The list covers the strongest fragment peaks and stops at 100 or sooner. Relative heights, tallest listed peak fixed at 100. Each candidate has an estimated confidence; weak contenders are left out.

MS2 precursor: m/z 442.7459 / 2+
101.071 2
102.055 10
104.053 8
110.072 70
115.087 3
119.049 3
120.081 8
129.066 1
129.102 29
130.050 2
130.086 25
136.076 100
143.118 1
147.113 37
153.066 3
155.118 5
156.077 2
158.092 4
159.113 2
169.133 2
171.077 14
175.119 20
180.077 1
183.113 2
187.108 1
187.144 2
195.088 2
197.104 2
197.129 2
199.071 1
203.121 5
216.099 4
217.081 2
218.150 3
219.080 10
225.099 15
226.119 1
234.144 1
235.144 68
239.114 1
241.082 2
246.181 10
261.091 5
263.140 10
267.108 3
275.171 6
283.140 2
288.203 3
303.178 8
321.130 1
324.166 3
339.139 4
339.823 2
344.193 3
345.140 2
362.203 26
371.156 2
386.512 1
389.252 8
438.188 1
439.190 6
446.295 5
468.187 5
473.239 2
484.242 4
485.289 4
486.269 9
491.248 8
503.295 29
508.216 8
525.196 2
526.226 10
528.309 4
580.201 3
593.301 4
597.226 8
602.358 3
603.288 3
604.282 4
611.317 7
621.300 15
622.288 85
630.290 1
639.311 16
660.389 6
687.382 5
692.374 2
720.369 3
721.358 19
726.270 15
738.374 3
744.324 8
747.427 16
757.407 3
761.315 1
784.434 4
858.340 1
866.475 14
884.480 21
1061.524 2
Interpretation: HSVDSLVK (99%)
Modifications: none
Monoisotopic mass: 883.4763 Da
Intensity explained: 32%
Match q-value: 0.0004
Protein match: Transmembrane protein (TB927.1.860, Q4GZD2)
Protein positions: 51-58
Protein's organism: Trypanosoma brucei
Observed mass: 883.477 Da
Explained peaks: 147.113 is y1; 246.181 is y2; 446.295 is y4; 660.389 is y6; 747.427 is y7; 225.099 is b2; 324.166 is b3; 439.190 is b4; 526.226 is b5; 639.311 is b6; 738.374 is b7; 129.102 is y1-H2O; 130.086 is y1-NH3; 508.216 is b5-H2O; 621.300 is b6-H2O; 720.369 is b7-H2O; 197.104 is a2; 611.317 is a6; 884.480 is parent; 110.072 is immonium H

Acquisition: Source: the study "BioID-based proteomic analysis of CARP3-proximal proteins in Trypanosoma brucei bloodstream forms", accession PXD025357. The sample was taken from Trypanosoma brucei. Recorded for this sample: material: cells; time: bloodstream form. For digestion, trypsin was used. Source instrument: Q Exactive. Fragments with a clear isotope pattern were recalculated as singly charged ions.